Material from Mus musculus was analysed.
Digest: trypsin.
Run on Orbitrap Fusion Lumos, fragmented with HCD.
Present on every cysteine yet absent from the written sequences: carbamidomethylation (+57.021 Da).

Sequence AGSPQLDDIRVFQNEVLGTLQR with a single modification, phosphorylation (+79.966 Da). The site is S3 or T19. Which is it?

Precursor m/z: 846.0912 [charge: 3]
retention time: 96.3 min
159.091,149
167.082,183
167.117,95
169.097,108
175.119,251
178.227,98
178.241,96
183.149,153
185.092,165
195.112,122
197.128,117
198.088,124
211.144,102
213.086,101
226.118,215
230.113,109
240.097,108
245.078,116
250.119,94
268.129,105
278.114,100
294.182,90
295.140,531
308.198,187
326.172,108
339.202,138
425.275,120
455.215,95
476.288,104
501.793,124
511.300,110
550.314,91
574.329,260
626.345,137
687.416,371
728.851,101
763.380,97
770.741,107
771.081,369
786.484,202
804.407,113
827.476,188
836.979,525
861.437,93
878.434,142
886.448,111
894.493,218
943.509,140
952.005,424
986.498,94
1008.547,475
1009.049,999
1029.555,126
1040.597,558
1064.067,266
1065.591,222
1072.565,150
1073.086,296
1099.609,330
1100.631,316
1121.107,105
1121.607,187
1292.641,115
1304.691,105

Assigned site S3: AGS(ph)PQLDDIRVFQNEVLGTLQR. The site that agrees with y14++ at 836.979, y16++ at 952.005 and y17++ at 1008.547 is S3 and not T19.

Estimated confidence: confident, 99%
Fragment annotation: y1 175.119, y5 574.329, y6 687.416, y7 786.484, y9 1029.555, y11 1304.691, y14++ 836.979, y15++ 894.493, y16++ 952.005, y17++ 1008.547, y18++ 1072.565, y19++ 1121.107, y18-NH3++ 1064.067, b3-H3PO4 198.088, b4-H3PO4 295.140, internal PQL 339.202, y17++ M+1 1009.049, y19++ M+1 1121.607